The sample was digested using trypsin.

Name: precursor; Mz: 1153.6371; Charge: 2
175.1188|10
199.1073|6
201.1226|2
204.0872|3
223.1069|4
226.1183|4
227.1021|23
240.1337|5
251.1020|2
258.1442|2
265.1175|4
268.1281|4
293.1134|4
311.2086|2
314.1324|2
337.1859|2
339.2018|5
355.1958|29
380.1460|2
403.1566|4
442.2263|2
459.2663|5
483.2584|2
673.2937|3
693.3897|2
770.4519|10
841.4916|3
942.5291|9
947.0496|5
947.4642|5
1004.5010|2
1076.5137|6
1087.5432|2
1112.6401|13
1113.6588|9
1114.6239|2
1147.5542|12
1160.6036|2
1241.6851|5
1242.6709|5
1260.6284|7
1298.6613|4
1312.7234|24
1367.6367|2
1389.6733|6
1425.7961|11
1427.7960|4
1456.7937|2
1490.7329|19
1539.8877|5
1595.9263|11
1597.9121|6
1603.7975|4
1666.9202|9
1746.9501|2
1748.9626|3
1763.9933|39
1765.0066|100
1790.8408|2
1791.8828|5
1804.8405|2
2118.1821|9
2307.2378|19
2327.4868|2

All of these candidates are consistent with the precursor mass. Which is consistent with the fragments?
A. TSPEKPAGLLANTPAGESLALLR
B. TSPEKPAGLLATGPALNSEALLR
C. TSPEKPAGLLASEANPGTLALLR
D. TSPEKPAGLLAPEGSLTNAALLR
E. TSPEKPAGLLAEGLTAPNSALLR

Candidate E.

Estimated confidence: 99%
Fragment ions:
y1: 175.1188
internal PAG: 226.1183
a3: 258.1442
b3-H2O: 268.1281
internal SPE: 314.1324
internal PEK-H2O: 337.1859
internal PAGL: 339.2018
internal PEK: 355.1958
internal SPEK: 442.2263
internal PNSAL: 483.2584
y7: 770.4519
y8: 841.4916
y9: 942.5291
y11: 1112.6401
y12: 1241.6851
y13: 1312.7234
y14: 1425.7961
y16: 1595.9263
y17: 1666.9202
y18-NH3: 1746.9501
y18: 1763.9933
y21: 2118.1821